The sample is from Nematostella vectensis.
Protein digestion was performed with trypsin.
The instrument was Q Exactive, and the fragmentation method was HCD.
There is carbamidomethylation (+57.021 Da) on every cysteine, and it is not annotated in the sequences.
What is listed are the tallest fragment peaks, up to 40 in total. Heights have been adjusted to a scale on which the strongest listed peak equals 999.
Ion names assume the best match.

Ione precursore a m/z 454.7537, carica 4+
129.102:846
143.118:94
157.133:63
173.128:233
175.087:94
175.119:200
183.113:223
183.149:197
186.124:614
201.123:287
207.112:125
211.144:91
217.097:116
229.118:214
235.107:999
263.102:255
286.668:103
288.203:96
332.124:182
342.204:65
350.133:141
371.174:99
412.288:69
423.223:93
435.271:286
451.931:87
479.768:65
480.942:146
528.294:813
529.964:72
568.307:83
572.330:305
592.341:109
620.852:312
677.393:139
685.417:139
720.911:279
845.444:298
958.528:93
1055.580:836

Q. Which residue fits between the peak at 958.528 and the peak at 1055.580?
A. Measured gap 97.052 versus residue mass 97.053: a match to proline (P).

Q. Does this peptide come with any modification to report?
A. No modifications to list.

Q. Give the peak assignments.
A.
175.119 → y1 +R
288.203 → y2 +L
435.271 → y3 +F
572.330 → y4 +H
286.668 → y4++
685.417 → y5 +L
845.444 → y6 +C
423.223 → y6++
958.528 → y7 +L
479.768 → y7++
1055.580 → y8 +P
528.294 → y8++
592.341 → y9++ +K
620.852 → y10++ +G
677.393 → y11++ +L
451.931 → y11+++
720.911 → y12++ +S
480.942 → y12+++
529.964 → y13+++ +F
568.307 → y14+++ +D
229.118 → b2 +LD
201.123 → a2
183.149 → PL-CO internal
186.124 → GK internal
207.112 → FS-CO internal
211.144 → PL internal
217.097 → FS-H2O internal
235.107 → FS internal
263.102 → DF internal
332.124 → DFS-H2O internal
350.133 → DFS internal
371.174 → PLC internal

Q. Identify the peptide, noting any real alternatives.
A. LDFSLGKPLCLHFLR (very high)

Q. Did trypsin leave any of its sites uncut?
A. No.

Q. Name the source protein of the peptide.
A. Cyclin B (NEMVEDRAFT_v1g126046, A7SPG5), residues 159 to 173.

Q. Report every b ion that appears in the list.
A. b2.